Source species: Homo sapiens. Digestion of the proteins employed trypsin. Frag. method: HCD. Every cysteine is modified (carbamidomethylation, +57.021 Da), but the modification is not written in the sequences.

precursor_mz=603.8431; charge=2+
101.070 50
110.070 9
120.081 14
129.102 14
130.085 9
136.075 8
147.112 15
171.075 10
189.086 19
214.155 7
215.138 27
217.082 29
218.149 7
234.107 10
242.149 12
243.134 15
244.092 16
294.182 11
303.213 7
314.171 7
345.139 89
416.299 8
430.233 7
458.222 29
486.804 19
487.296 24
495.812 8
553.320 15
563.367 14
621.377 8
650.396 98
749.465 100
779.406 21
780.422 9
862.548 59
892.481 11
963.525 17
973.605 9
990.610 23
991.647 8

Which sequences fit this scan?
TDQLVSFLRK, 99%

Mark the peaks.
Q immonium 101.070; F immonium 120.081; y1-H2O 129.102; y1-NH3 130.085; y1 147.112; a2 189.086; int QL-CO 214.155; b2 217.082; int QL 242.149; int DQ 244.092; y2 303.213; b3 345.139; y3 416.299; b4 458.222; y8-H2O^2 486.804; y8-NH3^2 487.296; y8^2 495.812; y9^2 553.320; y4 563.367; y5 650.396; y6 749.465; y7 862.548; y8 990.610

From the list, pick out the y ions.
y1, y2, y3, y4, y5, y6, y7, y8 and y9.

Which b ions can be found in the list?
b2, b3 and b4.

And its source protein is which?
Serine/threonine-protein phosphatase 6 regulatory subunit 1 (PPP6R1, Q9UPN7), residues 136 to 145.